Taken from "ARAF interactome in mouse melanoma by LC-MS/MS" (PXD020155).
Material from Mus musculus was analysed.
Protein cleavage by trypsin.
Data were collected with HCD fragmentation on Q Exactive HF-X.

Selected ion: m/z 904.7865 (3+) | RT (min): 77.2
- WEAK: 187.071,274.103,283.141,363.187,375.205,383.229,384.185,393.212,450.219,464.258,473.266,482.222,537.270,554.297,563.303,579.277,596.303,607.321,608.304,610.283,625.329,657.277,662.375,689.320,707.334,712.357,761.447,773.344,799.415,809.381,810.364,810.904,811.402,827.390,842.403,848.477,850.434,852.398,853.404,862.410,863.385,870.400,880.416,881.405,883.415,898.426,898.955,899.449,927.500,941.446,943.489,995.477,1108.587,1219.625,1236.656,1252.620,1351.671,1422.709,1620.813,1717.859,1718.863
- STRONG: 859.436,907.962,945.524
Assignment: DASPANTGLAPPPTADQYPSVVLSTDK - very strong, 99%
Molecular formula: C118H186N30O43
Calculated mass: 2711.3290 Da
Explained intensity: 79%
Backbone bonds with an ion: 18 of 26
Species: Mus musculus
Precursor neutral mass: 2711.338 Da
Residues whose order the peaks leave open: D1-A2, P4-T7, G8-L9, P13-T14, T25-K27
Ion assignments: b2+ = 187.071, b3+ = 274.103, internal PAN = 283.141, y3+ = 363.187, internal PSVV = 383.229, internal PANT = 384.185, internal PPPT = 393.212, y4+ = 450.219, y9-H2O++ = 464.258, y9++ = 473.266, internal PPTAD = 482.222, y5+ = 563.303, internal PPPTAD = 579.277, internal PPTADQ = 610.283, b7+ = 657.277, y6+ = 662.375, y7+ = 761.447, b9-H2O+ = 809.381, b9-NH3+ = 810.364, y15++ = 810.904, y15++ isotope = 811.402, b9+ = 827.390, y8+ = 848.477, y16-H2O++ = 850.434, y16++ = 859.436, b10-H2O+ = 880.416, b10-NH3+ = 881.405, b10+ = 898.426, y17-H2O++ = 898.955, y17-NH3++ = 899.449, y17++ = 907.962, y18++ = 943.489, y9+ = 945.524, b11+ = 995.477, y10+ = 1108.587, y11-NH3+ = 1219.625, y11+ = 1236.656, y12+ = 1351.671, y13+ = 1422.709, y15+ = 1620.813, y16+ = 1717.859, y16+ isotope = 1718.863